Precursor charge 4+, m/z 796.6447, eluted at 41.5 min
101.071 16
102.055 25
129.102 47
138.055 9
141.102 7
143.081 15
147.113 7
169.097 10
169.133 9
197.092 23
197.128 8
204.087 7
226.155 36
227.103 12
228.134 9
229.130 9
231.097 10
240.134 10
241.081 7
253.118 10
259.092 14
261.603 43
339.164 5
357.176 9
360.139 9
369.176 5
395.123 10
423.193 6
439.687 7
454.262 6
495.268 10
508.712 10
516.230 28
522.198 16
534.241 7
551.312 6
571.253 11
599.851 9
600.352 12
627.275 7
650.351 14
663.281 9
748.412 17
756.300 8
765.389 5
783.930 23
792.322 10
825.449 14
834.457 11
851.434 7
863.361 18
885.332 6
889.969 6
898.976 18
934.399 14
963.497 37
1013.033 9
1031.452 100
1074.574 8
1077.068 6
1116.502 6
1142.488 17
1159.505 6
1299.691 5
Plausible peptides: {"PKPVEKPAPEPEPVATEEVQPAAEEEEEK": "99%"}
Intensity explained: 74%
Bonds covered: 15 of 28
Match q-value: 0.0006
Order not fixed by the main ion series: P1-K2, P3-E12, P13-V14
Fragment annotation: 147.113 = y1 | 534.241 = y4 | 663.281 = y5 | 792.322 = y6 | 863.361 = y7 | 934.399 = y8 | 1031.452 = y9 | 516.230 = y9++ | 1159.505 = y10 | 226.155 = b2 | 1299.691 = b12 | 650.351 = b12++ | 748.412 = b14++ | 783.930 = b15++ | 834.457 = b16++ | 898.976 = b17++ | 963.497 = b18++ | 1013.033 = b19++ | 1077.068 = b20++ | 129.102 = y1-H2O | 1142.488 = y10-NH3 | 571.253 = y10-H2O++ | 825.449 = b16-H2O++ | 889.969 = b17-H2O++ | 141.102 = PA-CO internal | 143.081 = AA internal | 169.097 = PA internal | 169.133 = PV-CO internal | 197.128 = PV internal | 227.103 = PE internal | 228.134 = VQ internal | 231.097 = TE internal | 240.134 = PAA internal | 241.081 = EE-H2O internal | 259.092 = EE internal | 339.164 = EVQ-H2O internal | 357.176 = EVQ internal | 360.139 = TEE internal | 369.176 = PAAE internal | 454.262 = KPVE internal | 101.071 = imm. Q | 102.055 = imm. E

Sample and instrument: The sample is from Drosophila melanogaster. The protease here was trypsin. Fragment spectra were generated by HCD and measured on Q Exactive.